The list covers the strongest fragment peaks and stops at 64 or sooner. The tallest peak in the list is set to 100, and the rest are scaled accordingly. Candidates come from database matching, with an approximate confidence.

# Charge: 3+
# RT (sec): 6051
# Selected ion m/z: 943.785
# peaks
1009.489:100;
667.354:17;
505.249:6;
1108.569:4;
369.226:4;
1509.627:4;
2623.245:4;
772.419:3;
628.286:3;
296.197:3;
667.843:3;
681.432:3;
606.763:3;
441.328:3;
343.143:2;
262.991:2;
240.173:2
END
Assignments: 369.226 y3 +PPR; 667.354 y6 +PNS; 1009.489 y9 +PMN; 505.249 y9(2+); 1108.569 y10 +V; 772.419 b9; 343.143 int. PMN
Candidates: {"SVLTAGGVSGEELDENYVPMNPNSPPR": "low"}
Precursor neutral mass: 2828.333 Da

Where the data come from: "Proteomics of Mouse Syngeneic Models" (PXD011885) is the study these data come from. Biological source: Mus musculus. The proteins had been digested by trypsin. Acquired on Q Exactive with HCD.